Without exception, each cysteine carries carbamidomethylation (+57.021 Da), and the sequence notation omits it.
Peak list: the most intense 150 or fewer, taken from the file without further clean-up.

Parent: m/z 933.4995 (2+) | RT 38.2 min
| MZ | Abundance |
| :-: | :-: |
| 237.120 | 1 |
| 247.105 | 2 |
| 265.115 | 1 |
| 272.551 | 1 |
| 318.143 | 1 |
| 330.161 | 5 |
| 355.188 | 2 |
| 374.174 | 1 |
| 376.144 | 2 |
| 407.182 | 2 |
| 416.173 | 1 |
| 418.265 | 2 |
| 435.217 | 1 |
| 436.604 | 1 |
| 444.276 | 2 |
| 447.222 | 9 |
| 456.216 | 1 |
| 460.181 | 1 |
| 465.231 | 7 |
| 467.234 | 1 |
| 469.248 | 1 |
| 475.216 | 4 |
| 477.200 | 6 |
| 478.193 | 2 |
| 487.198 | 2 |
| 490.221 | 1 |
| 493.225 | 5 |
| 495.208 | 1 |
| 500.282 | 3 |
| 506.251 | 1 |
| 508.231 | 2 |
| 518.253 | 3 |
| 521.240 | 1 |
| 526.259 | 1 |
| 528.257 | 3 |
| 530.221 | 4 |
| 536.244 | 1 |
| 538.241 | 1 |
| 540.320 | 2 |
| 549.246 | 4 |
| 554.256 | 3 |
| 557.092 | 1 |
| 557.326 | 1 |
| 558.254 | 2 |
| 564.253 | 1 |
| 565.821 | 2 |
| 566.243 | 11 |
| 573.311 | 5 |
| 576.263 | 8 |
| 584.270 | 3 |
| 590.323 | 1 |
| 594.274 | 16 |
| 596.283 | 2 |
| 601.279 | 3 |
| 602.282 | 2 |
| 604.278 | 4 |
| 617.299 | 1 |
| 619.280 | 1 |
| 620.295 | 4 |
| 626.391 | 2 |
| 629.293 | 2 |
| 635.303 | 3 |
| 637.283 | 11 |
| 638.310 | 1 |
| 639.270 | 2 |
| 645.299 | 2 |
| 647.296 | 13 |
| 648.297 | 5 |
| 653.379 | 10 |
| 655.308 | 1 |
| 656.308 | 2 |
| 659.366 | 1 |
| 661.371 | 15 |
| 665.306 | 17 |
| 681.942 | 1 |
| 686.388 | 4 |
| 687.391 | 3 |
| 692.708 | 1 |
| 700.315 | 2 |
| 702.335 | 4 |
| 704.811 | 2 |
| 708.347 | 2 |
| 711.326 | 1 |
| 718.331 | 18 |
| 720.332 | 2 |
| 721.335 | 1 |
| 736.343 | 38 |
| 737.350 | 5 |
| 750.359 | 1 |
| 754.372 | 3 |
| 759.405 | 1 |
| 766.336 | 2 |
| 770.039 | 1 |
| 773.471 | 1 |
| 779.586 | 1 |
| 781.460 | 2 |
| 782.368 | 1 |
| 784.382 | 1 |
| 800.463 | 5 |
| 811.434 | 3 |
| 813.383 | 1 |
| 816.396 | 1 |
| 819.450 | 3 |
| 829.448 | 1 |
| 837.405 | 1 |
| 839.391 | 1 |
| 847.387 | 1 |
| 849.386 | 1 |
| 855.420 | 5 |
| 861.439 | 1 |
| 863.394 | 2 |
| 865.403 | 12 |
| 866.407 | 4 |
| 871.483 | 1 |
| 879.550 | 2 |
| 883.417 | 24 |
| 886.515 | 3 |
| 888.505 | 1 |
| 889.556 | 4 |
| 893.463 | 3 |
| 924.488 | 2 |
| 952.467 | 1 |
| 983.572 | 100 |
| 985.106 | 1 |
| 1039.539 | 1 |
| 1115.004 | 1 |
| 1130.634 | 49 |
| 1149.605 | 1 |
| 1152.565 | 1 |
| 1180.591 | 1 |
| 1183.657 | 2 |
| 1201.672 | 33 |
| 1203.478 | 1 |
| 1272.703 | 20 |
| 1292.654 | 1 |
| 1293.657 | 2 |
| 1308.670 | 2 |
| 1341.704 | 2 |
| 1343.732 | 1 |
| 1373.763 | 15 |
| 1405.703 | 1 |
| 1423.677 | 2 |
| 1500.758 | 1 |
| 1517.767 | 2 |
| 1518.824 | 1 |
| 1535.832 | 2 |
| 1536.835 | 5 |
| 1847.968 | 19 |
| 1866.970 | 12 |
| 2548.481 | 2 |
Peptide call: VETYTAAFPSLLEIPSK (secure, 99%)
Elemental formula: C87H136N18O27
Theoretical neutral mass: 1864.9822 Da
Backbone bonds with an ion: 11 of 16
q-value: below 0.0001
From protein: V-type proton ATPase subunit F (PDIGIT_LOCUS10569, A0A9W4UMN4)
Species: Periconia digitata
Observed mass: 1864.984 Da
Order taken from the database: V1-E2, S10-L11, I14-K17
Matched peaks:
237.12,internal TY-CO
247.11,internal TY-H2O
265.12,internal TY
330.16,b3
444.28,y4
465.23,a4
475.22,b4-H2O
493.23,b4
565.82,y10^2
573.31,y5
576.26,b5-H2O
594.27,b5
647.30,b6-H2O
648.30,b6-H2O M+1
653.38,internal PSLLEI
665.31,b6
686.39,y6
687.39,y6 M+1
708.35,a7
718.33,b7-H2O
736.34,b7
737.35,b7 M+1
781.46,y7-H2O
819.45,y15^2
855.42,a8
865.40,b8-H2O
866.41,b8-H2O M+1
883.42,b8
886.52,y8
924.49,precursor-H2O^2
983.57,y9
1130.63,y10
1180.59,b11
1183.66,y11-H2O
1201.67,y11
1272.70,y12
1293.66,b12
1373.76,y13
1517.77,b14-H2O
1518.82,y14-H2O
1536.84,y14

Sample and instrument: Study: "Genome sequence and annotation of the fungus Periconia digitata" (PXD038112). Sample: Periconia digitata. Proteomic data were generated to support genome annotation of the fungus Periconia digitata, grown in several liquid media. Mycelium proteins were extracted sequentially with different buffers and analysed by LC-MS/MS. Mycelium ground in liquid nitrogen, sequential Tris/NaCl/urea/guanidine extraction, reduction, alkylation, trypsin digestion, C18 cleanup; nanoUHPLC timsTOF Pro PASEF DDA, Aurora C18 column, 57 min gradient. Sample conditions: strain: Y3 (CNCM I-4278); material: mycelium. Digestion: trypsin. Instrument: timsTOF Pro.